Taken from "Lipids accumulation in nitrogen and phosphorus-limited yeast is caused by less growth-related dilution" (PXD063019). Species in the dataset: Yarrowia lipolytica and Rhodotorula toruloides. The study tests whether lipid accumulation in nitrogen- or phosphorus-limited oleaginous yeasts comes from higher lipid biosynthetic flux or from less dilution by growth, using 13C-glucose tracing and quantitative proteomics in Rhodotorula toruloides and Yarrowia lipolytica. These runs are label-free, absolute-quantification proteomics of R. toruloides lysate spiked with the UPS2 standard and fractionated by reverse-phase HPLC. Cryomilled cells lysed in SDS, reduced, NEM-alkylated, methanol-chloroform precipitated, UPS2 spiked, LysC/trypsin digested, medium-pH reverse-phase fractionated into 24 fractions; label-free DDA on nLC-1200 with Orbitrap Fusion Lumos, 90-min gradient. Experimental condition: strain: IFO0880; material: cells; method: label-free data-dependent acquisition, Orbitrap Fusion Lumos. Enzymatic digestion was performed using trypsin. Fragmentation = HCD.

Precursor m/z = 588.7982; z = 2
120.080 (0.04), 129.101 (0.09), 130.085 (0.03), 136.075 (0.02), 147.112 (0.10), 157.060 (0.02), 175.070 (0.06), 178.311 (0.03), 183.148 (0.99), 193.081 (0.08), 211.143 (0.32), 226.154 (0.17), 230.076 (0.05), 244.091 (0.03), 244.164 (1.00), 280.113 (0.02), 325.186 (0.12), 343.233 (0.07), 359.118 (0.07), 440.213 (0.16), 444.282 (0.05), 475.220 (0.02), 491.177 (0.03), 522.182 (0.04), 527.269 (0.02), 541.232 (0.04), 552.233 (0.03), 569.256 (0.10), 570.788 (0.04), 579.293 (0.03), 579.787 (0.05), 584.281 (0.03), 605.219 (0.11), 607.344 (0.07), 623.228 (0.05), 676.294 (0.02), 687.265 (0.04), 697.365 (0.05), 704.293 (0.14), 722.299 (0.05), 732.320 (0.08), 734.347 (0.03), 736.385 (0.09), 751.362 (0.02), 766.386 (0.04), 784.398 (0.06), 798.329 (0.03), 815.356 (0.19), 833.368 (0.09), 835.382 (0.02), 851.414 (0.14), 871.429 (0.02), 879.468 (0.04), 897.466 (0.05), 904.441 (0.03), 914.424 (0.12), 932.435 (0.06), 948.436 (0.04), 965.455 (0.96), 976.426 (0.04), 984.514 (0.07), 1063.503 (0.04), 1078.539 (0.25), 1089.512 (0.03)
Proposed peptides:
1. IGFEHISLSSS (confidence 0.90)
Modified residues: none
Theoretical neutral mass: 1175.5823 Da
Observed mass: 1175.582 Da
Residues whose order the peaks leave open: G2-H5
Annotated peaks:
m/z 120.080: imm(F)
m/z 175.070: y2-H2O+
m/z 193.081: y2+
m/z 280.113: y3+
m/z 527.269: b10-H2O++
m/z 579.787: parent-H2O++
m/z 584.281: b5+
m/z 697.365: b6+
m/z 766.386: b7-H2O+
m/z 784.398: b7+
m/z 879.468: b8-H2O+
m/z 984.514: b9+
m/z 1063.503: y10+